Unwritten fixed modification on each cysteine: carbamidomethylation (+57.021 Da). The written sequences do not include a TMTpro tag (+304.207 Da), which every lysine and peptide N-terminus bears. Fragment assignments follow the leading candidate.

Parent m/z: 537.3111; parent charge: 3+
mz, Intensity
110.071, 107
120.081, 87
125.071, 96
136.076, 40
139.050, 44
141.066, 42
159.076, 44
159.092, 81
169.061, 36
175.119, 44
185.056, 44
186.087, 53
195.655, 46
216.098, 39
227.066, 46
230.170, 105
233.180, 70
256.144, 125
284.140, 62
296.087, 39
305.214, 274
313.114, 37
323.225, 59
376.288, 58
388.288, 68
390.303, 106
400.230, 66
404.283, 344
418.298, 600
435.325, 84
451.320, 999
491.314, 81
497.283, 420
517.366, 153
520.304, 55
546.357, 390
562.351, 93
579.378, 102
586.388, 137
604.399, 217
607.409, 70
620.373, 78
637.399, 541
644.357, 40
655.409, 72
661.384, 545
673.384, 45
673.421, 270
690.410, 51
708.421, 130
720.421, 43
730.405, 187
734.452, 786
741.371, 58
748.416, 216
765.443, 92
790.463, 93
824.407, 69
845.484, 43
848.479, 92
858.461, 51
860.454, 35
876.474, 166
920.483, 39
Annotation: 451.32 (y(1)), 734.45 (y(3)), 418.30 (b(1)), 661.38 (b(3)), 637.40 (y(2)), 546.36 (b(2)), 305.21 (intact tag), 748.42 (b(4)), 730.41 (b(4)-H2O), 876.47 (b(5)), 256.14 (PW-CO internal), 390.30 (a(1)), 848.48 (a(5)), 159.09 (W immonium), 620.37 (y(2)-NH3), 284.14 (PW internal), 858.46 (b(5)-H2O), 845.48 (y(4)-NH3), 720.42 (a(4)), 644.36 (b(3)-NH3), 216.10 (SQ internal)
Candidate: LQDSQPWK
Estimated confidence: 0.99
PTMs: only the fixed ones
Calculated monoisotopic mass: 1608.9121 Da
Bonds covered: 7 of 7
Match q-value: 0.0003
Order not shown by the fragments: none

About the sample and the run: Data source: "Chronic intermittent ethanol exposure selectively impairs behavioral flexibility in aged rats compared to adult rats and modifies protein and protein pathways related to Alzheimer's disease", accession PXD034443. The material is from Rattus norvegicus. Sample details: material: hippocampus; time: aged (70 weeks old at start); tmt mix: ethanol gavage and water gavage rats; fraction: 7. Digestion: trypsin. Measured on Q Exactive HF.